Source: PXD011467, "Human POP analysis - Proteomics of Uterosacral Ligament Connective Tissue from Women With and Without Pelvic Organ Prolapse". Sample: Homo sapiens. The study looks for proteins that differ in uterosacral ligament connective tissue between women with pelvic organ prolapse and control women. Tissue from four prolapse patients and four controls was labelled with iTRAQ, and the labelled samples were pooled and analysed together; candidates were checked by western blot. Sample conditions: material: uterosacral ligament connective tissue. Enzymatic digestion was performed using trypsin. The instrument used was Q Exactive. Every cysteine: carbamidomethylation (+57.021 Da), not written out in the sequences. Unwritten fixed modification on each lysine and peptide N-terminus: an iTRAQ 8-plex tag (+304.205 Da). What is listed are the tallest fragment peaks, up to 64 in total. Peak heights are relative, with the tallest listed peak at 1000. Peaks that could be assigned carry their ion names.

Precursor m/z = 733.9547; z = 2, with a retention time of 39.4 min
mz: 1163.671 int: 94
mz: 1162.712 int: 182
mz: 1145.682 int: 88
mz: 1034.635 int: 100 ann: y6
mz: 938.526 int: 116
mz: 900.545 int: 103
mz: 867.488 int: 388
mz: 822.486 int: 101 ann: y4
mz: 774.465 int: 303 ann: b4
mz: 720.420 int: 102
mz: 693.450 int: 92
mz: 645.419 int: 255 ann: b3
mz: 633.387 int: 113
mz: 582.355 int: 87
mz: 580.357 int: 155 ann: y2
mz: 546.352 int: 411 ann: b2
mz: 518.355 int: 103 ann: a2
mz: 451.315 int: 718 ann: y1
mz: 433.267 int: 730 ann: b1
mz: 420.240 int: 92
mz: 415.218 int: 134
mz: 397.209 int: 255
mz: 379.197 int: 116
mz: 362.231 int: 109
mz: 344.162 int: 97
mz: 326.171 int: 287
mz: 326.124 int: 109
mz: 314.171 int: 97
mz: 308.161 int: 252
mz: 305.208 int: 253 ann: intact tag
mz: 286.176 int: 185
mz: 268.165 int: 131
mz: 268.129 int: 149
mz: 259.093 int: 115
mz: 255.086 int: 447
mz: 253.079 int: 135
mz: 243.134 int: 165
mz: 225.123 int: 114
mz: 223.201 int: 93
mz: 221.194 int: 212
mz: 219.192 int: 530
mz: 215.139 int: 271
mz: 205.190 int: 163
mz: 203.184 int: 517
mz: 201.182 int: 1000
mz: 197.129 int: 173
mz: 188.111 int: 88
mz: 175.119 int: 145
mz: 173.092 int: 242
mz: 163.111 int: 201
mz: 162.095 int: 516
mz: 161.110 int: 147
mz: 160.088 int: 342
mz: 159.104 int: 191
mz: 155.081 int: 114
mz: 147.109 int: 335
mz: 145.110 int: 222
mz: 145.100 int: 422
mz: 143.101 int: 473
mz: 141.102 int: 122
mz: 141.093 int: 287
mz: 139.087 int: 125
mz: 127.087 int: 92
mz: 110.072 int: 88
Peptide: QLVEIEK
Est. probability: 98%
Theoretical neutral mass: 1465.8966 Da
Matched intensity: 21%
Bond coverage: 6 of 6
Stretches of unproven order: none